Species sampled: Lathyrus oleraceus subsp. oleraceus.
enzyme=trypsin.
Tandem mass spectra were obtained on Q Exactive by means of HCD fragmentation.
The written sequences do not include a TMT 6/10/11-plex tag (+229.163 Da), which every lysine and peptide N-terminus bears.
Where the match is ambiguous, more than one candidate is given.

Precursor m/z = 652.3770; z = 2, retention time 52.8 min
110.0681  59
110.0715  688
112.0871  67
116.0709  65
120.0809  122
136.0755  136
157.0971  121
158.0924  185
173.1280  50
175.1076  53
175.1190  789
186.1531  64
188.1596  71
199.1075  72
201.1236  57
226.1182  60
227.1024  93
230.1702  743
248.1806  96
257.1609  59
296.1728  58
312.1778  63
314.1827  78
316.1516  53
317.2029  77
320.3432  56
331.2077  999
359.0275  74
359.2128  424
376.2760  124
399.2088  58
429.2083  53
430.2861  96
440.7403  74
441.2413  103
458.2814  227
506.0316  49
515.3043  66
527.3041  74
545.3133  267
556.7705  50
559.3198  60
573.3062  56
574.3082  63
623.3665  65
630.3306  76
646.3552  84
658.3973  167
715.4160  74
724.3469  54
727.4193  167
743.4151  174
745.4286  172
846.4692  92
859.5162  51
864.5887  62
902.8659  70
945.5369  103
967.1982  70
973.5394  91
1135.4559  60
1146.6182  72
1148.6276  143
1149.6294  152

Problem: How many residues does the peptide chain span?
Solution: The peptide is 10 residues long.

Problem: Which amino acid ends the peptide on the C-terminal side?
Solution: The residue is arginine (R).

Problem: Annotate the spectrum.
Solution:
* 175.1190 = y1
* 331.2077 = y3
* 559.3198 = y5
* 646.3552 = y6
* 846.4692 = y8
* 945.5369 = y9
* 359.2128 = b1
* 458.2814 = b2
* 545.3133 = b3
* 658.3973 = b4
* 745.4286 = b5
* 973.5394 = b7
* 158.0924 = y1-17
* 257.1609 = y2-17
* 314.1827 = y3-17
* 429.2083 = y4-17
* 527.3041 = b3-18
* 727.4193 = b5-18
* 430.2861 = a2
* 157.0971 = GV internal
* 173.1280 = SI-28 internal
* 201.1236 = SI internal
* 316.1516 = SLD internal
* 112.0871 = imm(R-17)
* 230.1702 = whole tag

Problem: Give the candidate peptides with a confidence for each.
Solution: EVSISLDGVR, almost certain, 99%